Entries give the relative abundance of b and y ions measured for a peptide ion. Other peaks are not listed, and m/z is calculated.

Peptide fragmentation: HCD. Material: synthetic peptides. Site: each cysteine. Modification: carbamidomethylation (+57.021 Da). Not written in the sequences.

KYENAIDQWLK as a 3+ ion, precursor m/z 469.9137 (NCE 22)
147.113 (7) y(1)
211.108 (1) b(3)^2
260.197 (3) y(2)
303.648 (6) b(5)^2
345.184 (5) y(5)^2
360.190 (2) b(6)^2
401.727 (6) y(6)^2
421.208 (2) b(3)
437.245 (6) y(7)^2
446.276 (3) y(3)
535.251 (17) b(4)
574.335 (12) y(4)
606.288 (89) b(5)
689.362 (100) y(5)
719.372 (4) b(6)
802.446 (13) y(6)
962.458 (2) b(8)
1148.537 (1) b(9)

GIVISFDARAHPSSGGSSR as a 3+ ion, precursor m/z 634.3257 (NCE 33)
171.113 (19) b(2)
175.119 (4) y(1)
270.181 (25) b(3)
367.675 (9) y(8)^2
406.204 (1) y(4)
463.226 (3) y(5)
549.774 (2) y(11)^2
550.258 (6) y(6)
585.292 (43) y(12)^2
637.290 (7) y(7)
642.806 (8) y(13)^2
716.340 (21) y(14)^2
734.343 (16) y(8)
759.856 (100) y(15)^2
816.398 (68) y(16)^2
865.932 (30) y(17)^2
871.402 (3) y(9)
942.439 (3) y(10)
1030.568 (2) b(10)
1167.627 (3) b(11)

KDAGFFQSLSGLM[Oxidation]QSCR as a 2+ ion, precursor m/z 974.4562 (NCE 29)
175.119 (47) y(1)
244.129 (55) b(2)
315.166 (21) b(3)
519.256 (61) b(5)
550.240 (26) y(4)
666.325 (34) b(6)
697.276 (31) y(5)
794.383 (30) b(7)
867.381 (48) y(7)
881.415 (28) b(8)
954.413 (79) y(8)
994.499 (28) b(9)
1067.497 (35) y(9)
1154.529 (100) y(10)
1282.588 (73) y(11)
1429.656 (64) y(12)

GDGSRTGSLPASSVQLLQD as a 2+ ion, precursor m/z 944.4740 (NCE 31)
262.103 (62) y(2)
375.187 (26) y(3)
473.210 (8) b(5)
500.246 (10) b(11)^2
543.762 (10) b(12)^2
587.278 (17) b(13)^2
636.813 (12) b(14)^2
700.842 (24) b(15)^2
718.311 (21) b(8)
757.384 (28) b(16)^2
831.396 (100) b(9)
999.485 (27) b(11)
1057.552 (20) y(10)
1086.517 (17) b(12)
1173.549 (22) b(13)
1272.618 (38) b(14)
1400.676 (34) b(15)
1513.760 (28) b(16)
1626.845 (17) b(17)

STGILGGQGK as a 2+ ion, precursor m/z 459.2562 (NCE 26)
147.113 (4) y(1)
189.087 (31) b(2)
204.134 (6) y(2)
246.108 (18) b(3)
280.164 (2) y(6)^2
332.193 (5) y(3)
359.193 (19) b(4)
365.216 (4) y(8)^2
389.214 (10) y(4)
415.740 (1) y(9)^2
446.236 (76) y(5)
472.277 (3) b(5)
559.320 (100) y(6)
672.404 (9) y(7)
729.425 (96) y(8)
830.473 (1) y(9)

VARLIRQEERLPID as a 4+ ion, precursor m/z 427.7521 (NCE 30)
134.045 (32) y(1)
171.113 (1) b(2)
247.129 (1) y(2)
327.214 (1) b(3)
344.182 (1) y(3)
355.245 (2) b(6)^2
417.914 (100) b(10)^3
455.609 (60) b(11)^3
483.796 (2) b(8)^2
487.960 (36) b(12)^3
513.298 (1) y(12)^3
525.654 (28) b(13)^3
536.978 (12) y(13)^3
548.317 (2) b(9)^2
578.309 (1) y(9)^2
626.368 (5) b(10)^2
731.436 (3) b(12)^2

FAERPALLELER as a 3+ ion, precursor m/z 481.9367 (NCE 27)
175.119 (8) y(1)
209.126 (1) y(3)^2
219.113 (11) b(2)
252.632 (1) b(4)^2
273.648 (1) y(4)^2
301.158 (1) b(5)^2
304.162 (7) y(2)
330.190 (6) y(5)^2
336.677 (6) b(6)^2
348.155 (1) b(3)
386.732 (1) y(6)^2
393.219 (9) b(7)^2
417.246 (25) y(3)
449.761 (5) b(8)^2
470.777 (1) y(8)^2
504.257 (3) b(4)
514.282 (2) b(9)^2
546.288 (51) y(4)
548.827 (8) y(9)^2
613.349 (81) y(10)^2
648.867 (100) y(11)^2
659.372 (29) y(5)
672.346 (22) b(6)
772.456 (3) y(6)
785.430 (37) b(7)
843.493 (1) y(7)
898.515 (6) b(8)
940.546 (4) y(8)
1027.557 (2) b(9)

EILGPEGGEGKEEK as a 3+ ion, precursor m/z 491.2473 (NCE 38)
147.113 (21) y(1)
243.134 (25) b(2)
276.155 (23) y(2)
295.661 (5) y(5)^2
356.218 (1) b(3)
360.182 (1) y(6)^2
388.693 (3) y(7)^2
405.198 (12) y(3)
413.239 (1) b(4)
417.204 (15) y(8)^2
481.725 (11) y(9)^2
530.251 (85) y(10)^2
533.293 (7) y(4)
558.762 (69) y(11)^2
590.314 (33) y(5)
615.304 (5) y(12)^2
719.357 (8) y(6)
776.378 (23) y(7)
833.400 (100) y(8)
962.443 (50) y(9)
1059.495 (4) y(10)
1116.517 (6) y(11)

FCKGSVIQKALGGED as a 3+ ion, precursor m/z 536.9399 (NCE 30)
134.045 (100) y(1)
308.106 (16) b(2)
377.130 (8) y(4)
465.748 (7) y(9)^2
560.303 (10) b(10)^2
580.255 (10) b(5)
616.845 (9) b(11)^2
651.357 (8) y(13)^2
673.866 (14) b(13)^2
679.323 (40) b(6)
689.346 (21) y(7)
738.387 (32) b(14)^2
792.407 (16) b(7)
817.405 (19) y(8)
920.466 (7) b(8)

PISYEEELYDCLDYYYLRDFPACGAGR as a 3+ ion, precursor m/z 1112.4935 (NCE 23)
175.119 (11) y(1)
211.144 (82) b(2)
298.176 (61) b(3)
461.239 (25) b(4)
590.282 (59) b(5)
610.304 (9) y(11)^2
688.320 (14) y(7)
691.835 (15) y(12)^2
719.325 (47) b(6)
773.367 (14) y(13)^2
835.388 (23) y(8)
848.367 (56) b(7)
854.899 (56) y(14)^2
912.412 (25) y(15)^2
961.451 (57) b(8)
968.954 (11) y(16)^2
1048.969 (45) y(17)^2
1106.483 (97) y(18)^2
1106.516 (97) y(10)
1124.515 (21) b(9)
1188.015 (100) y(19)^2
1239.542 (12) b(10)
1244.557 (39) y(20)^2
1309.078 (17) y(21)^2
1373.599 (51) y(22)^2
1382.663 (20) y(12)
1438.120 (34) y(23)^2
1519.652 (17) y(24)^2
1563.168 (43) y(25)^2